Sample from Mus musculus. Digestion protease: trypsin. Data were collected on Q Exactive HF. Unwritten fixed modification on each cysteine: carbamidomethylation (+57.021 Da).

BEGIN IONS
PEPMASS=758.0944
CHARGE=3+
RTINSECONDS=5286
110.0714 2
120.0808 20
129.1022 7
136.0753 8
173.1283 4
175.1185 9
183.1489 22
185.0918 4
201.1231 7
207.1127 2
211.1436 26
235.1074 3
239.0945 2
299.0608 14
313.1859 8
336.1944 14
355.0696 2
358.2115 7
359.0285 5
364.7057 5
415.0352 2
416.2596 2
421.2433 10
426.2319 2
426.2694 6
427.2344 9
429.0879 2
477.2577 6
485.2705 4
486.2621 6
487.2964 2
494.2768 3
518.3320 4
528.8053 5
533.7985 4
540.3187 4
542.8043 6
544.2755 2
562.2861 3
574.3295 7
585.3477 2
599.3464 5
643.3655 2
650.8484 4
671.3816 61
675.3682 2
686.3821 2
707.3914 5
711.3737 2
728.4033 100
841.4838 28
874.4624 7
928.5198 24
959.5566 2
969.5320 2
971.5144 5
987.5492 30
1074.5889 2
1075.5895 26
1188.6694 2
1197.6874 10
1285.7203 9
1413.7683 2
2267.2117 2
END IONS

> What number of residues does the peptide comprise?
21 amino acid residues.

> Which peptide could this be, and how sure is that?
LPSKPYSTLPIFSLGPSALQR
Assignment confidence: 99%

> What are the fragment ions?
ion	m/z
imm(F)	120.08
imm(Y)	136.08
SL-CO internal	173.13
y1+	175.12
a2+	183.15
PS internal	185.09
SL internal	201.12
FS-CO internal	207.11
b2+	211.14
FS internal	235.11
PSK internal	313.19
y6++	336.19
PIF internal	358.21
y7++	364.71
y3+	416.26
y8++	421.24
b4+	426.27
b9-H2O++	485.27
y4+	487.30
b9++	494.28
b10-H2O++	533.80
b10++	542.80
PYSTL internal	562.29
y5+	574.33
b11++	599.35
y12++	643.37
y6+	671.38
b6+	686.38
b13-H2O++	707.39
y7-NH3+	711.37
y7+	728.40
y8+	841.48
b8+	874.46
y9+	928.52
a9+	959.56
b9-H2O+	969.53
b9+	987.55
y10+	1075.59
y11+	1188.67
b11+	1197.69
y12+	1285.72
b13-H2O+	1413.77

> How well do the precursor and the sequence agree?
The computed m/z is 758.0948; the error is therefore -0.6 ppm.

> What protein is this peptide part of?
Protein spire homolog 1 (Spire1, Q52KF3), residues 470 to 490.

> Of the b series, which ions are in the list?
b2, b4, b6, b8, b9, b10 and b11.

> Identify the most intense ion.
Ion: y7+. m/z: 728.4033. Corresponds to the last 7 residues (GPSALQR), charge 1+.